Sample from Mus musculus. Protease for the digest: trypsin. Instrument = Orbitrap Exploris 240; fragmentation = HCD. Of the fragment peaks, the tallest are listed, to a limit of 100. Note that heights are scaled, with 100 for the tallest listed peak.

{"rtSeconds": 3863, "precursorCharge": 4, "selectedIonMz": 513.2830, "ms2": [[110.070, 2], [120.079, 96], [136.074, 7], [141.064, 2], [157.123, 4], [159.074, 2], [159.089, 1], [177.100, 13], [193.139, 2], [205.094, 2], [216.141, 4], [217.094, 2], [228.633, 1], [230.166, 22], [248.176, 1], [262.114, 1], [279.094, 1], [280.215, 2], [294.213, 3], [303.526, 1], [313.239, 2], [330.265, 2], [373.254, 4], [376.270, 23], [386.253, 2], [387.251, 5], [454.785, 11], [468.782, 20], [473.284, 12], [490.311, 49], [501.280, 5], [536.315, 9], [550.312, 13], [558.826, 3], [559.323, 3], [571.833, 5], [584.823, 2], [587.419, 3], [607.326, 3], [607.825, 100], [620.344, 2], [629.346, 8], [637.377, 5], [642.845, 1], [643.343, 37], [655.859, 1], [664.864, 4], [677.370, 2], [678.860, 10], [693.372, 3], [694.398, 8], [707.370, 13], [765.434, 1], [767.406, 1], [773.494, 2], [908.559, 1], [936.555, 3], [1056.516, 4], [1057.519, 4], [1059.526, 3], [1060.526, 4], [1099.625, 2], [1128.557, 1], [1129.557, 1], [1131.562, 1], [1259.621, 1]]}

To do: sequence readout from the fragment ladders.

Taking the precursor at m/z 513.2830 with its charge of 4+, we get a neutral mass of 2049.103 Da.

From a start of water plus a proton (19.018), the y ions read from the C-terminal end:
y1 376.270: +357.252 = K(+229.16)
y2 490.311: +114.041 = N
y3 637.377: +147.066 = F
y4 694.398: +57.021 = G
y5 765.434: +71.036 = A
Gap between the last y ion and the whole peptide (MH+): 1284.68 = a gap that this step does not resolve

From a start of one proton (1.007), the b ions read from the N-terminal end:
b1 587.419: +586.412 = K(+229.16) with the terminal +229.16
b2 773.494: +186.075 = W
b3 936.555: +163.061 = Y
b4 1099.625: +163.070 = Y

From b 1099.625, y 765.434 and the neutral mass: 186.06 = a gap consistent with A + D, or E + G

From these steps alone: [+229.1629]-K[+229.1629]WYY<186.06>AGFNK[+229.1629].

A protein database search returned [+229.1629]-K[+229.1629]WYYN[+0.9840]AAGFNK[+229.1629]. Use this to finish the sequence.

- N[+0.9840]A: calculated 186.064, observed 186.06
Its calculated mass is 2049.129 Da, and the precursor gives 2049.103.

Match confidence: very strong
Assigned peaks:
  607.825 b5++
  120.079 imm(F)
  490.311 y2
  643.343 b6++
  376.270 y1
  230.166 whole tag
  468.782 b3++
  550.312 b4++
  177.100 internal-GF-CO
  707.370 b8++
  473.284 y2-NH3
  678.860 b7++
  694.398 y4
  136.074 imm(Y)
  387.251 b2++
  637.377 y3
  587.419 b1
  294.213 b1++
  936.555 b3
  677.370 y4-NH3
  773.494 b2
  205.094 internal-GF
  1099.625 b4
  765.434 y5
  279.094 internal-YN[+0.9840]
  262.114 internal-FN
  908.559 a3
  159.089 imm(W)